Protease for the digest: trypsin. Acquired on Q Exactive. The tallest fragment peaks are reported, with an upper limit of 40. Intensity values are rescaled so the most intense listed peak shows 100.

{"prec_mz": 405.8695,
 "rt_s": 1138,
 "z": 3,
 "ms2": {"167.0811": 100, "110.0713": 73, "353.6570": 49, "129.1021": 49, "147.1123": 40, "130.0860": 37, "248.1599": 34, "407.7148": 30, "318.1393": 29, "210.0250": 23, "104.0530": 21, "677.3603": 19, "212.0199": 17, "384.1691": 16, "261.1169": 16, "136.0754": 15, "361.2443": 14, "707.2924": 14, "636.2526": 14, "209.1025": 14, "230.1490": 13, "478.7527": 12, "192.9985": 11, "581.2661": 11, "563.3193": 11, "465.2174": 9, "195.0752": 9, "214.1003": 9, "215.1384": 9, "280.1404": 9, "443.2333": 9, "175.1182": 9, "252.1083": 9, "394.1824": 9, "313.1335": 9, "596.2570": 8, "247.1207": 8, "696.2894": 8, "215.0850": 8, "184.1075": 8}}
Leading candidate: QMAAHNAMLTK
Certainty: high
Could also be: none found
PTMs: none | Calculated mass: 1214.5900 Da | Precursor mass error: -2.7 ppm | Intensity explained: 69% | Bonds covered: 8 of 10 | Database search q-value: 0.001 | Protein match: Uncharacterized protein (R4WCQ9) | Protein positions: 29-39 | Taxon: Riptortus pedestris | Residues whose order the peaks leave open: Q1-M2, A7-M8
Fragment matches:
y1	147.11
y2	248.16
y3	361.24
y5	563.32
y6	677.36
y7++	407.71
y8++	443.23
y9++	478.75
y1-H2O	129.10
y1-NH3	130.09
y2-H2O	230.15
b3-H2O	313.13
b4-H2O	384.17
b5-H2O++	261.12
b6-NH3	636.25
b6-H2O++	318.14
b7-NH3	707.29
b7-H2O++	353.66
int AH	209.10
int LT	215.14
int HN	252.11
int AAH	280.14
int AAHN	394.18
immonium M	104.05
immonium H	110.07